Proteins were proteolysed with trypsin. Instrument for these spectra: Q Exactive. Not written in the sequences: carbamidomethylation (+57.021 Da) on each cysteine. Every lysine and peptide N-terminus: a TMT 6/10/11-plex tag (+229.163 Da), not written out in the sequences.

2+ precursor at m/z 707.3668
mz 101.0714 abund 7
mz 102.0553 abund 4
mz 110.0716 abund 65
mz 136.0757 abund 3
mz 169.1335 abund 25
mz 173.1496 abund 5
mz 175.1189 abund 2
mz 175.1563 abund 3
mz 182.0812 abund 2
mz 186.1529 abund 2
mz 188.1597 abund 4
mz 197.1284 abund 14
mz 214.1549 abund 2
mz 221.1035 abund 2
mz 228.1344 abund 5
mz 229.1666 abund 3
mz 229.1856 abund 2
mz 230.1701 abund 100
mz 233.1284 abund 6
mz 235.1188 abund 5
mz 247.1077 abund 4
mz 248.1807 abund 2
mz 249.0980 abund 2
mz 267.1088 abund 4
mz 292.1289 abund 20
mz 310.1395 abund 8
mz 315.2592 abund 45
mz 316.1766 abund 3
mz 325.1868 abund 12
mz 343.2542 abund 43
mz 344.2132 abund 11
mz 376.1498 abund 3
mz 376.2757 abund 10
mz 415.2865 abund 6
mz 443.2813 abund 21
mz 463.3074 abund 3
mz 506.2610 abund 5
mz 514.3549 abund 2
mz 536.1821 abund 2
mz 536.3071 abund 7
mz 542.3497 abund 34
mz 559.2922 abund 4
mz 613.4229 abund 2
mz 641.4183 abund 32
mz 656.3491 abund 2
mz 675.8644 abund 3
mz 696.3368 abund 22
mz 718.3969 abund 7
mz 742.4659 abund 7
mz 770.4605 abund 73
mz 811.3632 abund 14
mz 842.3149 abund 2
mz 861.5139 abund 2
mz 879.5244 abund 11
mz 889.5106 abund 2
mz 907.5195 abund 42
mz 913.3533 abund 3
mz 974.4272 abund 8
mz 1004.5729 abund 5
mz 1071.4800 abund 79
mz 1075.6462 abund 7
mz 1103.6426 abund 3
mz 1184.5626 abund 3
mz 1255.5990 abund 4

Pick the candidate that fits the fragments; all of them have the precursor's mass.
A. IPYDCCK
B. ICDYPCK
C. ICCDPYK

Choice A (IPYDCCK). Matched fragment ions of the b and y series: 8 for A, 4 for B and 3 for C.

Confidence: 99%
Fragment matches: y1 +K 376.2757 | y2 +C 536.3071 | y3 +C 696.3368 | y4 +D 811.3632 | y5 +Y 974.4272 | y6 +P 1071.4800 | b1 +I 343.2542 | b4 +PYD 718.3969 | a1 315.2592 | int. PYD 376.1498 | int. PYDC 536.1821 | imm(Y) 136.0757 | whole tag 230.1701